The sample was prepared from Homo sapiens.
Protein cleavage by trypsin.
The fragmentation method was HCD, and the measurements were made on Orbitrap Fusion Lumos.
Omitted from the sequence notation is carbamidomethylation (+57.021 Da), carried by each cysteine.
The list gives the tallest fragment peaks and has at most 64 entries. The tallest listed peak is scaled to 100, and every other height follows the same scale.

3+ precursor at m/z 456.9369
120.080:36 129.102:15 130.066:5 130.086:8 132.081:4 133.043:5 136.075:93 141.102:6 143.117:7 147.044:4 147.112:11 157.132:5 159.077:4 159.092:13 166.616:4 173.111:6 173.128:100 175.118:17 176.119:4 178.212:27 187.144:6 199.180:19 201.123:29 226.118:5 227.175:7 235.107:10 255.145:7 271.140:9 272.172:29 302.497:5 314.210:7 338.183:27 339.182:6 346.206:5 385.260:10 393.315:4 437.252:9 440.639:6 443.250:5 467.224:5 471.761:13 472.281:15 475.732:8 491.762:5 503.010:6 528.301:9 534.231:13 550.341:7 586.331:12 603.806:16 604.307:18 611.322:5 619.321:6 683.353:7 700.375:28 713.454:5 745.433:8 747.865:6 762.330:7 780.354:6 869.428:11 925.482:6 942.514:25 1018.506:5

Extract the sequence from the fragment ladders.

The neutral mass is 1367.789 Da for the 3+ precursor at m/z 456.9369.

y ladder, starting at 19.018 for water plus a proton, read from the C-terminus:
y1 175.118: +156.100 = R
y2 272.172: +97.054 = P
y3 385.260: +113.088 = L/I
y4 472.281: +87.021 = S
y5 586.331: +114.050 = N
y6 700.375: +114.044 = N
y(n) 942.514: +242.139 = a gap, perhaps E + L/I, or K + N
Delta mass, final y ion to intact peptide (MH+): 426.28 = a stretch of undetermined residues

b ladder as read from the N-terminus, with a proton (1.007) as the base:
b2 201.123: +200.116 = a gap, perhaps L/I + S, or T + V
b3 314.210: +113.087 = L/I

Between the cleavages of b 314.210 and y 942.514, by the precursor mass: 113.08 = L/I

Partial sequence: <gap 200.116>LL<gap 242.139>NNSLPR. Leu and Ile weigh the same, so both are written L.

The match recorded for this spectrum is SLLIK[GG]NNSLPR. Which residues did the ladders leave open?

SL weighs 200.116, for the gap of 200.116.
K[GG] weighs 242.138, for the gap of 242.139.
Total: 1367.788 Da calculated, 1367.789 Da from the precursor.

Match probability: 0.99
Matched peaks:
m/z 173.13: a2
m/z 272.17: y2
m/z 201.12: b2
m/z 700.38: y6
m/z 942.51: y7
m/z 175.12: y1
m/z 472.28: y4
m/z 471.76: y7^2
m/z 586.33: y5
m/z 385.26: y3
m/z 528.30: y8^2
m/z 683.35: y6-NH3
m/z 314.21: b3
m/z 255.15: y2-NH3
m/z 925.48: y7-NH3